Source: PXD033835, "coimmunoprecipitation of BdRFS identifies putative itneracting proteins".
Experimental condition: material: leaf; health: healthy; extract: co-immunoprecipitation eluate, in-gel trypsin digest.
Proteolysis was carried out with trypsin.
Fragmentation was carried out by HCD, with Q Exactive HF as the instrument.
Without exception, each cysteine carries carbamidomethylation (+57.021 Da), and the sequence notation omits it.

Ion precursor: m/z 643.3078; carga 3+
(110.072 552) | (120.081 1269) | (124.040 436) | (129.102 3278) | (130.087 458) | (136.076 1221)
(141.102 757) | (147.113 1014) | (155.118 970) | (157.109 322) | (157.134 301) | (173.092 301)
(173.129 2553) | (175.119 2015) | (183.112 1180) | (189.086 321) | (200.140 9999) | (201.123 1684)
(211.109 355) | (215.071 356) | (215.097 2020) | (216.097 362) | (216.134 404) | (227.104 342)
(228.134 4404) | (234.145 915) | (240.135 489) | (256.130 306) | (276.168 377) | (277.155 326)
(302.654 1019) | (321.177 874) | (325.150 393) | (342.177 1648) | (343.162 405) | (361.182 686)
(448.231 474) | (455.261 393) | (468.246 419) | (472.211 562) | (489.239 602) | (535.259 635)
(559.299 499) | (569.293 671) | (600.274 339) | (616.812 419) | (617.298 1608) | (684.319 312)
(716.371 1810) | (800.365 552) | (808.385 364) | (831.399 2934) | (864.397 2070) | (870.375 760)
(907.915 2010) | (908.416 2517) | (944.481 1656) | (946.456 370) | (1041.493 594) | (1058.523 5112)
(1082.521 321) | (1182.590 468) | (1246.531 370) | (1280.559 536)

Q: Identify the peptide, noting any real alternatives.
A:
  ISGAYRPPTDADDTFSSK - firm, 99%

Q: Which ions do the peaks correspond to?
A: [(1058.523, "b10"), (129.102, "y1-H2O"), (173.129, "a2"), (908.416, "y17++ isotope"), (864.397, "y16++"), (907.915, "y17++"), (201.123, "b2"), (120.081, "F immonium"), (136.076, "Y immonium"), (183.112, "b2-H2O"), (147.113, "y1"), (234.145, "y2"), (321.177, "y3"), (870.375, "y8"), (569.293, "y5"), (1041.493, "b10-NH3"), (800.365, "y14++"), (1280.559, "y12"), (240.135, "b3-H2O"), (448.231, "internal GAYR"), (130.087, "y1-NH3"), (468.246, "y4"), (216.134, "y2-H2O"), (216.097, "internal SGA"), (684.319, "y6")]